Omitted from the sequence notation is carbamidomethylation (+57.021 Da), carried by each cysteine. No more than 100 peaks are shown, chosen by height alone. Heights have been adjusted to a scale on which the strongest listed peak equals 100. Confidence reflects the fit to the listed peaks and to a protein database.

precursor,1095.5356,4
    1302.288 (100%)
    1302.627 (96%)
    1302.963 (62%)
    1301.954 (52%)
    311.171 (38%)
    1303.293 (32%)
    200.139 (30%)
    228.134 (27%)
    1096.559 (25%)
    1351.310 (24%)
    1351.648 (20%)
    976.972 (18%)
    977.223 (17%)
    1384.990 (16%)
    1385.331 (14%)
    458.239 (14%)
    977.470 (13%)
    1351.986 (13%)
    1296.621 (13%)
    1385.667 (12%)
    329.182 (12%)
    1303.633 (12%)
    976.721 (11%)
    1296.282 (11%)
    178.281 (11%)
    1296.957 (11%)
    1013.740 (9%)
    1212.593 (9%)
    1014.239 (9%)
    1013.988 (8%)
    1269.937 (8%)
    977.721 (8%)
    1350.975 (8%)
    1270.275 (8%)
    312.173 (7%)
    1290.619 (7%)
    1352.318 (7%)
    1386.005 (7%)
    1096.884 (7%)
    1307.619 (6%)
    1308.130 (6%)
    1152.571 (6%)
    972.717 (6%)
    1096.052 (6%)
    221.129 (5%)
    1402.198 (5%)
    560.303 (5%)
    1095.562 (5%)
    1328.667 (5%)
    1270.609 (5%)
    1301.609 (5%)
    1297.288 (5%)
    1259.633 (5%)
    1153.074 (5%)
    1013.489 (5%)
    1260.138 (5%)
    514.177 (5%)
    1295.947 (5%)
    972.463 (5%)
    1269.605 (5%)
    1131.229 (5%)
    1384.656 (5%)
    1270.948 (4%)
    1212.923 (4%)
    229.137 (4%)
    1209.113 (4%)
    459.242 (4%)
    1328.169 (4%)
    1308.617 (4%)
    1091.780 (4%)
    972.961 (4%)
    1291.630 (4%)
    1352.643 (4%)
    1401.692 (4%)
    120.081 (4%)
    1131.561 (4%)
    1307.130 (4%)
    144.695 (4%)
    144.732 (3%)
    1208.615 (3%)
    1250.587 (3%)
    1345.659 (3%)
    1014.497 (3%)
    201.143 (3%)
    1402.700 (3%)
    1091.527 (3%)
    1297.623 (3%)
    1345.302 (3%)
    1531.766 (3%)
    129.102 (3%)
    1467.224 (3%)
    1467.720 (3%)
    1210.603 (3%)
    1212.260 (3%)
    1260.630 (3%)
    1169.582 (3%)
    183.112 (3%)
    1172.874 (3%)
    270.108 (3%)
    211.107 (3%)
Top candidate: no reliable match
Precursor neutral mass: 4378.113 Da

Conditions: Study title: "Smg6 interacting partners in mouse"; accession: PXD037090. The sample was taken from Mus musculus. Sample conditions: material: chromatoid body from testis; genotype: control (Smg6 floxed, Ngn3-Cre negative); extract: DDX4 immunoprecipitation (chromatoid body isolation). Cleaved with trypsin. The peptide ions were fragmented by HCD; the mass spectrometer was LTQ Orbitrap Elite.